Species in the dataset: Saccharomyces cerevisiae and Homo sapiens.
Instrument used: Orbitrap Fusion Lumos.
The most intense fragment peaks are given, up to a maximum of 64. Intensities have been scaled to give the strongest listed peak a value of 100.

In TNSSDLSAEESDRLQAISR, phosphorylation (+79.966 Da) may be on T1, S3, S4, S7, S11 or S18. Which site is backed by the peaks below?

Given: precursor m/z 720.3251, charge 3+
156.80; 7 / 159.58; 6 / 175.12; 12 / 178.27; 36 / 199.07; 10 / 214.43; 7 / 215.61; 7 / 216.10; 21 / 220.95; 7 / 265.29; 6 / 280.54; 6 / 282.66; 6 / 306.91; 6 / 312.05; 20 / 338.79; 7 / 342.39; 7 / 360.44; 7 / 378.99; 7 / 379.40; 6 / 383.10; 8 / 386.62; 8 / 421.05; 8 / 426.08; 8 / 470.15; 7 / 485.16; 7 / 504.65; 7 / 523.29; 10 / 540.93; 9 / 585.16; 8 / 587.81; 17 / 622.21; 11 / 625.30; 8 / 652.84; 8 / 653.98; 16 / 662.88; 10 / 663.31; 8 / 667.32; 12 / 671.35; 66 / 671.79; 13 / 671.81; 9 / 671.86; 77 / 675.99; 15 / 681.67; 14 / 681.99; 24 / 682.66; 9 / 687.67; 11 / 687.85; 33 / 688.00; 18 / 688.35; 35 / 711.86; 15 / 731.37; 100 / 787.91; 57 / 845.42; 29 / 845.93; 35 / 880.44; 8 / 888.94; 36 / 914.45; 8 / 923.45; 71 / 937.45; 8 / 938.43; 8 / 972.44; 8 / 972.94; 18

The site of modification is S3; the peptide is TNS(+79.97)SDLSAEESDRLQAISR. b3 at 383.10 and y16^2 at 888.94 can be matched with the modification on S3, but not with it on S4. Supporting ion data: b2 at 216.10 and y17^2 at 972.44. Fit: S3, not T1. The evidence from y13^2 at 731.37, y14^2 at 787.91 and y16^2 at 888.94 fits S3 and not S7.

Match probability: 0.95
Interpreted peaks: y1 (175.12), y9^2 (523.29), y10^2 (587.81), y12^2 (687.85), y13^2 (731.37), y14^2 (787.91), y15^2 (845.42), y16^2 (888.94), y17^2 (972.44), b2 (216.10), b3 (383.10), b5 (585.16), y17-H3PO4^2 (923.45), b2-NH3 (199.07), p-H3PO4^3 (687.67), p-H3PO4^3 13C (688.00), y12^2 13C (688.35), y15^2 13C (845.93), y17^2 13C (972.94)